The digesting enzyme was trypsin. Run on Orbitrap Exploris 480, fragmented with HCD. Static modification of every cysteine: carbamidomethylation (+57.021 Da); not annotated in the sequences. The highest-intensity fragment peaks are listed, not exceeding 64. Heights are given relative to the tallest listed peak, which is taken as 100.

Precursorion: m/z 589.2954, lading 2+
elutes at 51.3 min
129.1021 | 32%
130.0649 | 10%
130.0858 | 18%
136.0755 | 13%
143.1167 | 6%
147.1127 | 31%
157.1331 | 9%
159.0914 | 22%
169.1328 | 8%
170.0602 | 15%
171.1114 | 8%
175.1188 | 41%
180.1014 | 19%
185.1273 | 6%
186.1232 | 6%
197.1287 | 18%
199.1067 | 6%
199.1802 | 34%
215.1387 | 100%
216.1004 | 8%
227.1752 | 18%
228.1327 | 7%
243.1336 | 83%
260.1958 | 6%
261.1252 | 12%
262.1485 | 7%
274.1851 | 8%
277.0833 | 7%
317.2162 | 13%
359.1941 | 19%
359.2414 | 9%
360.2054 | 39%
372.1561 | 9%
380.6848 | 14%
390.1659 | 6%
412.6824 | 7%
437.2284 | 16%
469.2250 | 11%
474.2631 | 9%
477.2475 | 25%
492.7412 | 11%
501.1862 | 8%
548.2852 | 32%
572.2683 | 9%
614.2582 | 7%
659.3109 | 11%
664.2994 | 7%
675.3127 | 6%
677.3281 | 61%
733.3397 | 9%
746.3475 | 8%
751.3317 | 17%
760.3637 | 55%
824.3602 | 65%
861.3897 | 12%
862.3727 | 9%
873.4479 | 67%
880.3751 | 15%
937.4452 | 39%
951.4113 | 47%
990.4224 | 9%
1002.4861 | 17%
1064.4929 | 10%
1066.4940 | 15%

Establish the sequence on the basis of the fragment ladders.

Given a precursor m/z of 589.2954 and a charge of 2+, the neutral mass equals 1176.576 Da.

y ions read from the C-terminal end; the starting point is water plus a proton (19.018):
y1 175.1188: +156.1010 = R
y2 262.1485: +87.0297 = S
y ion 664.2994: +402.1509 = residues left unassigned
y ion 751.3317: +87.0323 = S
y ion 880.3751: +129.0434 = E
y ion 951.4113: +71.0362 = A
y ion 1064.4929: +113.0816 = L/I
Mass difference, last y ion to MH+: 113.09 = L/I

That gives LLAES[402.1509]SR; these steps do not settle the rest. L = Leu or Ile.

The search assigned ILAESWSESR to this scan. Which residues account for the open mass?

Gap 402.1509 -> WSE (402.154)
The peptide's calculated mass is 1176.578 Da.

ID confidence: 99%
Matched peaks: 159.0914 W immonium; 175.1188 y(1); 199.1802 a(2); 227.1752 b(2); 262.1485 y(2); 664.2994 y(5); 751.3317 y(6); 862.3727 y(7)-H2O; 880.3751 y(7); 951.4113 y(8); 1064.4929 y(9)
Looks chimeric with: LEIM(+15.99)EACGIK, charge 2, m/z 590.29; its peaks: 147.1127 y(1); 243.1336 b(2); 260.1958 y(2); 317.2162 y(3); 477.2475 y(4); 548.2852 y(5); 677.3281 y(6); 824.3602 y(7); 937.4452 y(8)